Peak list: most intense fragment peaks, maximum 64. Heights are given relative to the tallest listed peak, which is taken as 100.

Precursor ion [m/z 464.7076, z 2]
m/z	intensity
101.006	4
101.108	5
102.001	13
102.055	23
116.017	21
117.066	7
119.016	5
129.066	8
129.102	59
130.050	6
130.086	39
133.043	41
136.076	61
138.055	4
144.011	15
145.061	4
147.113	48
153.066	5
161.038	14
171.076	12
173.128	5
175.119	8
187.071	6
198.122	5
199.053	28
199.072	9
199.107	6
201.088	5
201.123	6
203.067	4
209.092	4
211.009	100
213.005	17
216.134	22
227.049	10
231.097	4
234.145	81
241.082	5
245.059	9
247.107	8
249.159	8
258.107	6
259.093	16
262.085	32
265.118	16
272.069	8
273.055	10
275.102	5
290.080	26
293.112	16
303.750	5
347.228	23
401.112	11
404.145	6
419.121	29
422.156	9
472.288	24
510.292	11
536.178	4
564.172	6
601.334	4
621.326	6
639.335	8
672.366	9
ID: C(cam)EEYLSK
Probability correct: 0.99
Next best: none found
Elemental formula: C39H61N9O15S; Calculated mass: 927.4008 Da; Backbone bonds with an ion: 5 of 6; From protein: GH11341p (Rpn5, Q9V3Z4); Location: 430-436; Residues whose order the peaks leave open: C1-E2
Fragment matches:
101.006	4	none
101.108	5	Imm-K
102.001	13	none
102.055	23	Imm-E
116.017	21	none
117.066	7	none
119.016	5	none
129.066	8	none
129.102	59	y1-H2O+
130.050	6	none
130.086	39	y1-NH3+
133.043	41	a1+
136.076	61	Imm-Y
138.055	4	none
144.011	15	none
145.061	4	none
147.113	48	y1+
153.066	5	none
161.038	14	none
171.076	12	none
173.128	5	internal LS-CO
175.119	8	none
187.071	6	none
198.122	5	none
199.053	28	none
199.072	9	none
199.107	6	none
201.088	5	none
201.123	6	internal LS
203.067	4	none
209.092	4	none
211.009	100	none
213.005	17	none
216.134	22	y2-H2O+
227.049	10	none
231.097	4	internal EE-CO
234.145	81	y2+
241.082	5	internal EE-H2O
245.059	9	none
247.107	8	none
249.159	8	none
258.107	6	none
259.093	16	internal EE
262.085	32	a2+
265.118	16	internal EY-CO
272.069	8	b2-H2O+
273.055	10	none
275.102	5	internal EY-H2O
290.080	26	b2+
293.112	16	internal EY
303.750	5	none
347.228	23	y3+
401.112	11	b3-H2O+
404.145	6	internal EEY-H2O
419.121	29	b3+
422.156	9	internal EEY
472.288	24	none
510.292	11	y4+
536.178	4	none
564.172	6	b4-H2O+
601.334	4	none
621.326	6	y5-H2O+
639.335	8	y5+
672.366	9	none

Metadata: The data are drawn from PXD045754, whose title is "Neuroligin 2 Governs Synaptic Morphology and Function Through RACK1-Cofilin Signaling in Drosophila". Sample: Drosophila melanogaster. Conditions of this sample: extract: affinity pull-down. Proteins were digested with trypsin. Fragment spectra were generated by HCD and measured on Q Exactive.